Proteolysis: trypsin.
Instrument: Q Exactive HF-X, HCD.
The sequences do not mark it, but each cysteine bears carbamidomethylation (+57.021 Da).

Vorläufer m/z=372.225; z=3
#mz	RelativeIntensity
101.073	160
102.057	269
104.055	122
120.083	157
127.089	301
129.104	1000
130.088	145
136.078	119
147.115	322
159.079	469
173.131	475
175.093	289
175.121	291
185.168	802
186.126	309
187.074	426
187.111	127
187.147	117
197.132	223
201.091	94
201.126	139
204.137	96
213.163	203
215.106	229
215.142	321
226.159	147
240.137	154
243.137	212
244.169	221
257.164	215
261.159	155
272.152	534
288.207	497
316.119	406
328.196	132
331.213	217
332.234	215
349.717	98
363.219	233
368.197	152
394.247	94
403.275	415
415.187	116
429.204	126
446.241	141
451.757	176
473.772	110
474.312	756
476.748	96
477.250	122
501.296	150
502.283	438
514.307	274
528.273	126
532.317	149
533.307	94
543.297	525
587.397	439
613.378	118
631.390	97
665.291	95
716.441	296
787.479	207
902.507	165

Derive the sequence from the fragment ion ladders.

Given a precursor m/z of 372.225 and a charge of 3+, the neutral mass equals 1113.653 Da.

y series, C-terminal end first, starting from the mass of water plus a proton (19.018):
y1 147.115: +128.097 = K
y3 332.234: +185.119 = a gap that could be G + K
y4 403.275: +71.041 = A
y5 474.312: +71.037 = A
y6 587.397: +113.085 = L/I
y7 716.441: +129.044 = E
y8 787.479: +71.038 = A
y9 902.507: +115.028 = D
Subtracting the last y ion from MH+: 212.15 = a gap that could be L/I + V

b ions, from the N-terminus, starting at a proton (1.007):
b2 213.163: +212.156 = a gap that could be L/I + V
b3 328.196: +115.033 = D
b5 528.273: +200.077 = a gap that could be A + E

Partial sequence: <212.156>DAELAA<185.119>K. L is written for L/I.

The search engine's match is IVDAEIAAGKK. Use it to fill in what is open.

- IV: calculated 212.152, observed 212.156
- GK: calculated 185.116, observed 185.119
Whole peptide: calculated 1113.639 Da, measured 1113.653.

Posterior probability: 0.98
Fragment ions: {"Imm-E": 102.057, "y1-H2O": 129.104, "y1-NH3": 130.088, "y1": 147.115, "a2": 185.168, "b2": 213.163, "internal-AGK": 257.164, "internal-DAE": 316.119, "b3": 328.196, "y3": 332.234, "y7-H2O++": 349.717, "y8++": 394.247, "y4": 403.275, "internal-VDAE": 415.187, "internal-DAEI": 429.204, "y9++": 451.757, "y5": 474.312, "y10++": 501.296, "b5": 528.273, "y6": 587.397, "y7": 716.441, "y8": 787.479, "y9": 902.507}